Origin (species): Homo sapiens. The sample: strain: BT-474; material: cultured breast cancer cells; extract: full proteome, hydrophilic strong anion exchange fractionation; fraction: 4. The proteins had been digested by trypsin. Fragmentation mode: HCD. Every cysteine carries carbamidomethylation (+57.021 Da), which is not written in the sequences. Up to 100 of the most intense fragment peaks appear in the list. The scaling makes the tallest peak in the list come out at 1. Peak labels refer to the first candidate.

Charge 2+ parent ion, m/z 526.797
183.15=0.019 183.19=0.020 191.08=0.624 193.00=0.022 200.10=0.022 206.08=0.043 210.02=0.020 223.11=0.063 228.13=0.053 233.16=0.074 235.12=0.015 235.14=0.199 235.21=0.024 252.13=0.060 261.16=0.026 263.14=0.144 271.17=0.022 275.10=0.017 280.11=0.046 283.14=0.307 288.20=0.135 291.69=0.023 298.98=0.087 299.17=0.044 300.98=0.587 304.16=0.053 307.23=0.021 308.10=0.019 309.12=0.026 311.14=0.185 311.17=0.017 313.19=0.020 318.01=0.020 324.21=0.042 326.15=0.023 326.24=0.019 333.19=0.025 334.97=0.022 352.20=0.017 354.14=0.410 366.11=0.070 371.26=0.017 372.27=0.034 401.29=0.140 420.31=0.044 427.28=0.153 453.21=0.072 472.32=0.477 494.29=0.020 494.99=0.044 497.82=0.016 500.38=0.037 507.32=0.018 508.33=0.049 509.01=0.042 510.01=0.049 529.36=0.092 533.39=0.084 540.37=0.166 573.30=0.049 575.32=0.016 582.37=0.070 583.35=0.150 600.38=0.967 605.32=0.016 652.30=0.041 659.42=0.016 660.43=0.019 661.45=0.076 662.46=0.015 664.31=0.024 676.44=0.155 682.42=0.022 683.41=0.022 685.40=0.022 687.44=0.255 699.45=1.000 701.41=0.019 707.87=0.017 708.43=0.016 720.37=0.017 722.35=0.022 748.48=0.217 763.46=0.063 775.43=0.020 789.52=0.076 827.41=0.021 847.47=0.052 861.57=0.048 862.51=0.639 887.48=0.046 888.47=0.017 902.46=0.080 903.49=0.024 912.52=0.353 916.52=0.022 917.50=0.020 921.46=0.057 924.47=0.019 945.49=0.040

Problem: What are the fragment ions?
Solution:
288.20 y2 +LR
401.29 y3 +L
472.32 y4 +A
600.38 y5 +Q
699.45 y6 +V
862.51 y7 +Y
191.08 b1 +(carb)-F
354.14 b2 +Y
453.21 b3 +V
652.30 b5 +QA
271.17 y2-NH3
583.35 y5-NH3
682.42 y6-NH3
326.15 a2
200.10 internal QA
228.13 internal VQ
235.14 internal YV-CO
263.14 internal YV
299.17 internal VQA
313.19 internal QAL

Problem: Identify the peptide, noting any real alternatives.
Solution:
- (carb)-FYVQALLR, 99%

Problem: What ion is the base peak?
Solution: The peak at m/z 699.45 belongs to y6, i.e. the last 6 residues (VQALLR), charge 1+.

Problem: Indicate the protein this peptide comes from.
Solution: Kelch-like ECH-associated protein 1 (KEAP1, Q14145), residues 262 to 269.

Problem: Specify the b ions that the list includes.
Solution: b1, b2, b3 and b5.

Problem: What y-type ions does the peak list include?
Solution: y2, y3, y4, y5, y6 and y7.